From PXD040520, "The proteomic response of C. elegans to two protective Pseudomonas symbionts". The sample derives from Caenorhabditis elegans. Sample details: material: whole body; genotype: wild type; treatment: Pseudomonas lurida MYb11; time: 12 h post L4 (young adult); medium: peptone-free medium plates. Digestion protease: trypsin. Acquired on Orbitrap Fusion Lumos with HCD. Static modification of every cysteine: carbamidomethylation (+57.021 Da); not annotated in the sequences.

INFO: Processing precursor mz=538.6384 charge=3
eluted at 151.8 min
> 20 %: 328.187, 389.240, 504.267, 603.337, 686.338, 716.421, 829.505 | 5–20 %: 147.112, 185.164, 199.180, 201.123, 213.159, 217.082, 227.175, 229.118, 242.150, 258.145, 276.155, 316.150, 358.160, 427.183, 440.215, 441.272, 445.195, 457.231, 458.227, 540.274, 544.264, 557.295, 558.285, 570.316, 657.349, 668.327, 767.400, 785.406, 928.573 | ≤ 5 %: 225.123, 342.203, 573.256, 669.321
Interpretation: LQSEVEVLIVDLEK
How sure: 99%
Formula: C72H124N16O25
Monoisotopic mass: 1612.8924 Da
Matched intensity: 91%
Backbone bonds with an ion: 11 of 13
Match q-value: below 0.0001
Protein: Paramyosin (unc-15, P10567)
Position in protein: 348-361
Taxon: Caenorhabditis elegans
Measured neutral mass: 1612.893 Da
Explained peaks: 716.421 (y6), 603.337 (y5), 829.505 (y7), 504.267 (y4), 686.338 (b6), 328.187 (int(VEV)), 389.240 (y3), 785.406 (b7), 199.180 (int(LI-CO)), 242.150 (b2), 229.118 (int(EV)), 557.295 (b5), 276.155 (y2), 445.195 (int(SEVE)), 185.164 (int(VL-CO)), 458.227 (b4), 668.327 (b6-H2O), 928.573 (y8), 441.272 (int(VEVL)), 457.231 (int(EVEV)), 440.215 (b4-H2O), 767.400 (b7-H2O), 316.150 (int(SEV)), 217.082 (int(SE)), 213.159 (int(VL)), 258.145 (y2-H2O), 227.175 (int(LI)), 147.112 (y1), 201.123 (int(EV-CO)), 358.160 (int(EVE)), 342.203 (int(EVL)), 225.123 (b2-NH3)